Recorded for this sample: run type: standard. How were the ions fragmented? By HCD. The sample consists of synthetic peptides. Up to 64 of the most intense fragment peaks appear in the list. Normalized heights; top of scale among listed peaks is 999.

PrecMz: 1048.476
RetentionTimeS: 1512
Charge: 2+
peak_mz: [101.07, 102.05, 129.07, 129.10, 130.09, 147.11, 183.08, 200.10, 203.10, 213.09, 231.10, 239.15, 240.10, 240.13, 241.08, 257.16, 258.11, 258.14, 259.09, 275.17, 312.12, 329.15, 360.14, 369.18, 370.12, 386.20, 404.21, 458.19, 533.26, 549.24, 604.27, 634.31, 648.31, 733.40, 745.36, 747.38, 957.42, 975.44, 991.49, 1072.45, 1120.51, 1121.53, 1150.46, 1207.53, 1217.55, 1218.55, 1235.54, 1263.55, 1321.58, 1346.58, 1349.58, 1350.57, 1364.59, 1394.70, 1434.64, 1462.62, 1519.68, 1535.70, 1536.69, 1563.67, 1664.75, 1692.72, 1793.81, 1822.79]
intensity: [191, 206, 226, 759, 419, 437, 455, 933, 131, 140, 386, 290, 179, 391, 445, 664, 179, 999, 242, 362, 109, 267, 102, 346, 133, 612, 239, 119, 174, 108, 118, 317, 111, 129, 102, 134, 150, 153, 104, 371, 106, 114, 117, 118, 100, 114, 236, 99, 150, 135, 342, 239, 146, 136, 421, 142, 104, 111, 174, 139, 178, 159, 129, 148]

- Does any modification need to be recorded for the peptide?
  The answer is no.

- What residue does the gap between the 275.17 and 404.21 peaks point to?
  Between the peaks lies a gap of 129.04, matching glutamate (E), for which the residue mass is 129.04.

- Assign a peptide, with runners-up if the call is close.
  #1 AQEEEDVRDYNLTEEQK [99%]

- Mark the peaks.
  101.07: immonium Q; 102.05: immonium E; 129.10: y1-H2O; 130.09: y1-NH3; 147.11: y1; 183.08: b2-NH3; 200.10: b2; 203.10: TE-CO internal; 213.09: TE-H2O internal; 231.10: TE internal; 240.10: QE-H2O internal; 241.08: EE-H2O internal; 257.16: y2-H2O; 258.11: QE internal; 258.14: y2-NH3; 259.09: EE internal; 275.17: y2; 312.12: b3-NH3; 329.15: b3; 360.14: TEE internal; 386.20: y3-H2O; 404.21: y3; 458.19: b4; 533.26: y4; 549.24: RDYN internal; 634.31: y5; 648.31: y10²⁺; 747.38: y6; 957.42: b8; 1072.45: b9; 1394.70: y11; 1535.70: a13; 1563.67: b13; 1692.72: b14

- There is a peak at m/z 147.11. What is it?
  mz=147.11; ion=y1; description=the last residue (K), charge 1+

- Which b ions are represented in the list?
  b2, b3, b4, b8, b9, b13 and b14.